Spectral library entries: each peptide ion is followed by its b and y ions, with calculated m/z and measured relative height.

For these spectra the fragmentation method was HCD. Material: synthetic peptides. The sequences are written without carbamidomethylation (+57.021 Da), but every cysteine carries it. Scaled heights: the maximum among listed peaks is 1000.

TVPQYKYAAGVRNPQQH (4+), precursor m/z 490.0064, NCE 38
-----
	156.077 | 1000 = y1
	201.123 | 236 = b2
	284.135 | 61 = y2
	426.235 | 9 = b4
	468.244 | 50 = y8^2+
	503.762 | 87 = y9^2+
	509.247 | 78 = y4
	511.264 | 10 = y13^3+
	539.281 | 114 = y10^2+
	540.280 | 13 = b10^2+
	586.301 | 43 = y15^3+
	620.813 | 114 = y11^2+
	623.290 | 20 = y5
	684.860 | 91 = y12^2+
	766.392 | 81 = y13^2+
	779.391 | 43 = y6
	830.421 | 16 = y14^2+
	935.481 | 83 = y8
	1006.518 | 91 = y9
	1077.555 | 108 = y10
	1240.618 | 122 = y11
	1368.713 | 14 = y12
-----

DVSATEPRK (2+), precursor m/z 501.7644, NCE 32
-----
	147.113 | 465 = y1
	215.103 | 214 = b2
	351.201 | 123 = y6^2+
	394.717 | 415 = y7^2+
	400.267 | 95 = y3
	428.712 | 43 = b8^2+
	444.251 | 174 = y8^2+
	474.219 | 45 = b5
	630.357 | 117 = y5
	701.394 | 118 = y6
	788.426 | 1000 = y7
-----

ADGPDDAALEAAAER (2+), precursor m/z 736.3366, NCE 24
-----
	175.119 | 86 = y1
	187.071 | 45 = b2
	244.093 | 38 = b3
	304.162 | 95 = y2
	341.146 | 24 = b4
	375.199 | 228 = y3
	446.236 | 250 = y4
	456.173 | 176 = b5
	517.273 | 442 = y5
	571.199 | 172 = b6
	614.794 | 596 = y12^2+
	642.237 | 224 = b7
	643.305 | 972 = y13^2+
	646.315 | 727 = y6
	700.818 | 93 = y14^2+
	713.274 | 189 = b8
	759.400 | 829 = y7
	826.358 | 135 = b9
	830.437 | 1000 = y8
	901.474 | 458 = y9
	955.400 | 99 = b10
	1016.501 | 213 = y10
	1026.438 | 50 = b11
	1097.475 | 47 = b12
	1131.528 | 99 = y11
	1168.512 | 15 = b13
	1228.580 | 34 = y12
	1285.602 | 43 = y13
	1297.554 | 12 = b14
-----

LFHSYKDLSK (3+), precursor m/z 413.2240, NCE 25
-----
	147.113 | 85 = y1
	174.118 | 1 = y3^2+
	199.613 | 2 = b3^2+
	231.632 | 7 = y4^2+
	234.145 | 100 = y2
	243.129 | 2 = b4^2+
	261.160 | 76 = b2
	295.679 | 16 = y5^2+
	324.661 | 1 = b5^2+
	347.229 | 117 = y3
	377.211 | 19 = y6^2+
	388.708 | 41 = b6^2+
	398.219 | 64 = b3
	420.727 | 107 = y7^2+
	446.222 | 58 = b7^2+
	462.256 | 150 = y4
	485.251 | 25 = b4
	489.256 | 1000 = y8^2+
	502.764 | 20 = b8^2+
	546.280 | 34 = b9^2+
	562.790 | 786 = y9^2+
	590.351 | 38 = y5
	648.314 | 14 = b5
	753.414 | 36 = y6
	776.409 | 3 = b6
	840.446 | 146 = y7
	891.436 | 15 = b7
	977.505 | 2 = y8
	1004.520 | 1 = b8
-----

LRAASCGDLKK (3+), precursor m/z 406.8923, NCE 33
-----
	147.113 | 1000 = y1
	194.650 | 110 = y3^2+
	250.153 | 78 = b5^2+
	270.192 | 298 = b2
	275.208 | 583 = y2
	341.230 | 316 = b3
	388.292 | 370 = y3
	412.267 | 828 = b4
	499.299 | 927 = b5
	503.319 | 190 = y4
	560.340 | 577 = y5
	720.371 | 160 = y6
	831.378 | 436 = b8
-----

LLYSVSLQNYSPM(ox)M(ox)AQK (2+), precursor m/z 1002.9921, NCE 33
-----
	147.113 | 93 = y1
	227.175 | 803 = b2
	275.171 | 94 = y2
	346.208 | 108 = y3
	390.239 | 237 = b3
	477.271 | 234 = b4
	493.244 | 148 = y4
	576.339 | 21 = b5
	640.279 | 71 = y5
	663.371 | 68 = b6
	737.332 | 1000 = y6
	824.364 | 647 = y7
	987.427 | 316 = y8
	1101.470 | 376 = y9
	1181.620 | 39 = b10
	1229.529 | 211 = y10
	1342.613 | 136 = y11
	1429.645 | 259 = y12
	1528.713 | 23 = y13
-----

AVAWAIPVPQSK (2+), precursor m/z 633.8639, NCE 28
-----
	147.113 | 260 = y1
	171.113 | 187 = b2
	242.150 | 173 = b3
	428.229 | 119 = b4
	459.256 | 526 = y4
	499.266 | 227 = b5
	513.293 | 97 = y9^2+
	612.350 | 213 = b6
	655.377 | 1000 = y6
	768.461 | 297 = y7
	839.499 | 325 = y8
	1025.578 | 135 = y9
	1096.615 | 70 = y10
-----

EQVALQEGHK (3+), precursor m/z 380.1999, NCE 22
-----
	147.113 | 29 = y1
	171.100 | 5 = y3^2+
	235.622 | 8 = y4^2+
	258.108 | 39 = b2
	284.172 | 15 = y2
	299.651 | 96 = y5^2+
	341.193 | 70 = y3
	356.193 | 350 = y6^2+
	357.177 | 20 = b3
	391.711 | 1000 = y7^2+
	428.214 | 38 = b4
	441.246 | 699 = y8^2+
	470.236 | 191 = y4
	505.275 | 12 = y9^2+
	541.298 | 22 = b5
	598.294 | 193 = y5
	711.378 | 122 = y6
	782.416 | 62 = y7
-----

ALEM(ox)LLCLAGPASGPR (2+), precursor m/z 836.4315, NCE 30
-----
	175.119 | 69 = y1
	185.128 | 116 = b2
	272.172 | 40 = y2
	314.171 | 131 = b3
	329.193 | 70 = y3
	416.225 | 58 = y4
	461.206 | 225 = b4
	574.291 | 221 = b5
	584.315 | 277 = y6
	641.337 | 801 = y7
	679.850 | 86 = y13^2+
	687.375 | 99 = b6
	712.374 | 684 = y8
	825.458 | 356 = y9
	847.405 | 150 = b7
	960.489 | 109 = b8
	985.488 | 1000 = y10
	1031.526 | 40 = b9
	1098.572 | 508 = y11
	1211.656 | 198 = y12
	1358.692 | 69 = y13
-----

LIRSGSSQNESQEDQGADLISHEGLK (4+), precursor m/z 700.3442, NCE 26
-----
	147.113 | 30 = y1
	227.175 | 42 = b2
	383.277 | 60 = b3
	415.230 | 118 = b8^2+
	448.764 | 38 = y8^2+
	472.251 | 218 = b9^2+
	506.277 | 40 = y9^2+
	527.330 | 52 = b5
	536.773 | 314 = b10^2+
	570.306 | 136 = y11^2+
	580.289 | 58 = b11^2+
	614.362 | 141 = b6
	634.336 | 125 = y12^2+
	644.318 | 44 = b12^2+
	657.308 | 65 = y18^3+
	670.352 | 273 = y6
	691.849 | 707 = y13^2+
	756.370 | 491 = y14^2+
	783.436 | 185 = y7
	820.400 | 314 = y15^2+
	829.453 | 407 = b8
	863.916 | 1000 = y16^2+
	928.437 | 139 = y17^2+
	943.496 | 132 = b9
	985.458 | 355 = y18^2+
	1011.547 | 47 = y9
	1072.538 | 98 = b10
-----